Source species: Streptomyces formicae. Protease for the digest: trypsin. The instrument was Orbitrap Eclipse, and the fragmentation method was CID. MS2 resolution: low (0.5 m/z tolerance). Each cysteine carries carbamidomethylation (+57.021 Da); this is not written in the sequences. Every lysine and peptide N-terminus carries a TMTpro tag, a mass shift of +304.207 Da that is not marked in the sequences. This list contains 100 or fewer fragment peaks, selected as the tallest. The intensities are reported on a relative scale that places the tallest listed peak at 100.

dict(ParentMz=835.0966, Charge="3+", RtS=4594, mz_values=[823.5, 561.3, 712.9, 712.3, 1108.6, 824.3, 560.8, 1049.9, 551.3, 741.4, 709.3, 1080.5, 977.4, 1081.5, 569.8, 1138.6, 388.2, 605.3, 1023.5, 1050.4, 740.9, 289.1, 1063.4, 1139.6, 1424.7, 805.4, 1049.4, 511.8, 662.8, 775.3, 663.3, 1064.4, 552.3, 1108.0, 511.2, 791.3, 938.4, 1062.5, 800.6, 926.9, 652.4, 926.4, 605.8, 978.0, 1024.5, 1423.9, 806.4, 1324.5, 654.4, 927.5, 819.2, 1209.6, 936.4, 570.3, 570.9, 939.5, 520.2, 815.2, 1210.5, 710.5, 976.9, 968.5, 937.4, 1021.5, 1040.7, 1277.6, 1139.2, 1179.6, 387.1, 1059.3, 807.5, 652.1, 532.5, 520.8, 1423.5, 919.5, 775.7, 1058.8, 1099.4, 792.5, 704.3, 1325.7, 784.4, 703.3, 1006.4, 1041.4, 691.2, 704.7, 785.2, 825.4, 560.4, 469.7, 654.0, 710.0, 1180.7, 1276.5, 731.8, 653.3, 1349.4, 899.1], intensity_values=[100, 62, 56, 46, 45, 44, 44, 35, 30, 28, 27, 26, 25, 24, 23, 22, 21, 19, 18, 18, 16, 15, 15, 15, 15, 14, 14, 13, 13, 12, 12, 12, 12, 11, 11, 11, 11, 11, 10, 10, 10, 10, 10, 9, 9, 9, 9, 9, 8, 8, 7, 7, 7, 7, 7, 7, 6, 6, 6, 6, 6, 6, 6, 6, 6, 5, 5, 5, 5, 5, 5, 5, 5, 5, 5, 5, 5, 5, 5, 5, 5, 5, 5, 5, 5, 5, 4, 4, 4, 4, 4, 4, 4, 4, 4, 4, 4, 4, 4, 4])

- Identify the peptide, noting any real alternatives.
  1. VQDGSFTVADVGSLNGTYVNR 99%

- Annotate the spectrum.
  289.1 → y2
388.2 → y3
551.3 → y4
552.3 → y4 13C
569.8 → b8++
605.3 → b9++
652.4 → y5
653.3 → y5 13C
662.8 → b10++
703.3 → b11-H2O++
709.3 → y6
712.3 → b11++
740.9 → b12++
784.4 → b13++
791.3 → b5
792.5 → b5 13C
805.4 → y7-H2O
806.4 → y7-H2O 13C
823.5 → y7
824.3 → y7 13C
926.9 → b16++
936.4 → y8
938.4 → b6
939.5 → b6 13C
977.4 → b17++ or y19-H2O++
1021.5 → b7-H2O
1023.5 → y9
1024.5 → y9 13C
1050.4 → y20++
1062.5 → y10-H2O
1063.4 → y10-NH3
1064.4 → y10-NH3 13C
1080.5 → y10
1108.0 → b19++
1138.6 → b8
1179.6 → y11
1180.7 → y11 13C
1209.6 → b9
1210.5 → b9 13C
1276.5 → y12-H2O
1324.5 → b10
1325.7 → b10 13C

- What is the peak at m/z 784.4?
  m/z 784.4, ion b13++, the first 13 residues (VQDGSFTVADVGS), charge 2+.

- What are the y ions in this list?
  y2, y3, y4, y5, y6, y7, y8, y9, y10, y11 and y20.